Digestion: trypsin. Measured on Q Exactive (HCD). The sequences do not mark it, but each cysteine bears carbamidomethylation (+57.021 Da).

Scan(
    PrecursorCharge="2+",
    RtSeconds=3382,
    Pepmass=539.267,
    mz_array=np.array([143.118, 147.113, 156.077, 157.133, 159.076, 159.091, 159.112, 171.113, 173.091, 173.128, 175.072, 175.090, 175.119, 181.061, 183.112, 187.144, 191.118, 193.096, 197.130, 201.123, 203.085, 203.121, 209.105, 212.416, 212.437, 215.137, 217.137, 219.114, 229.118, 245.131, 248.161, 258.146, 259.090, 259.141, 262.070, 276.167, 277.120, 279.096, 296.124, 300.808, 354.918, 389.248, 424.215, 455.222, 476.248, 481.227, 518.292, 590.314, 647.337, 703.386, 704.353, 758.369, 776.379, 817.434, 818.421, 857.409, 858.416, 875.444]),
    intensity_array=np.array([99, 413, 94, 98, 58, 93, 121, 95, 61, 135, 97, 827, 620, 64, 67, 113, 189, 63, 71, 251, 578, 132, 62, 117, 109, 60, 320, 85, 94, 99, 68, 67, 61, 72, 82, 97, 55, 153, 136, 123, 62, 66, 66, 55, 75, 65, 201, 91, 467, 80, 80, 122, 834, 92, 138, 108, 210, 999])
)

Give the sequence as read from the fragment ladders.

Precursor m/z 539.267, charge 2+, neutral mass 1076.519 Da.

y ladder, read from the C-terminal end, beginning with water plus a proton (19.018):
y1 175.119: +156.101 = R
y2 276.167: +101.048 = T
y3 389.248: +113.081 = L/I
y4 518.292: +129.044 = E
y5 647.337: +129.045 = E
y6 776.379: +129.042 = E
y7 875.444: +99.065 = V
Remainder from the last y ion to MH+: 202.08 = a gap consistent with A + M, or T + T

Sequence with mass gaps: <202.08>VEEELTR. Mass does not tell L from I, so L stands for either.

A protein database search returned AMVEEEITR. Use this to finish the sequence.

202.08 = AM (calculated 202.078)
Peptide mass: 1076.517 Da (calculated).

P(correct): 0.99
Ions assigned:
175.09: a2
175.12: y1
187.14: int IT-CO
197.13: int IT-H2O
201.12: int VE-CO
203.09: b2
215.14: int IT
229.12: int VE
259.09: int EE
259.14: y2-NH3
276.17: y2
389.25: y3
518.29: y4
647.34: y5
758.37: y6-H2O
776.38: y6
858.42: y7-NH3
875.44: y7